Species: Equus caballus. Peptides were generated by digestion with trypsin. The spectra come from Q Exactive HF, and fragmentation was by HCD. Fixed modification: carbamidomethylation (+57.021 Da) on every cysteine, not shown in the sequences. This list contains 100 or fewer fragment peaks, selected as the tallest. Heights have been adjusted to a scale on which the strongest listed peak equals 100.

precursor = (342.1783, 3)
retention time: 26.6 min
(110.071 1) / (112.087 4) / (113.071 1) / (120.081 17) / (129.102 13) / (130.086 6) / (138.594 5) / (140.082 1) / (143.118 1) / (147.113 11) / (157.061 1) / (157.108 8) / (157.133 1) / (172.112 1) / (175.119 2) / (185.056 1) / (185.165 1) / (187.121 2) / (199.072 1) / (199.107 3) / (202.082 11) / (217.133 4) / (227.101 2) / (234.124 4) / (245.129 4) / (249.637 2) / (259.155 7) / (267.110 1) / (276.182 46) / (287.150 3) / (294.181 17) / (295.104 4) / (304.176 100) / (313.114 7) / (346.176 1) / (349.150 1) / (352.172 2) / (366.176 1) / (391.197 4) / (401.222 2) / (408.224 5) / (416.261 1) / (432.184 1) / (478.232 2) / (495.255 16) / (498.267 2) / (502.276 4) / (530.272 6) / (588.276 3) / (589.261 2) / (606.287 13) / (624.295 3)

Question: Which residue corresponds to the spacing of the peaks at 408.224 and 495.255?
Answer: Measured gap 87.031 versus residue mass 87.032: a match to serine (S).

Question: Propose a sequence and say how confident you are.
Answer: RFPESNFK (very high)

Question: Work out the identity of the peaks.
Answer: 112.087 (imm R-NH3), 120.081 (imm F), 129.102 (y1-H2O), 130.086 (y1-NH3), 147.113 (y1), 199.107 (int PE-CO), 202.082 (int SN), 217.133 (int FP-CO), 227.101 (int PE), 245.129 (int FP), 276.182 (a2), 287.150 (b2-NH3), 294.181 (y2), 304.176 (b2), 349.150 (int SNF), 352.172 (y6-H2O 2+), 366.176 (b6 2+), 391.197 (y3-NH3), 408.224 (y3), 478.232 (y4-NH3), 495.255 (y4), 502.276 (a4), 530.272 (b4), 606.287 (y5-H2O), 624.295 (y5)

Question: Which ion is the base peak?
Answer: m/z 304.176: b2, the first 2 residues (RF), charge 1+.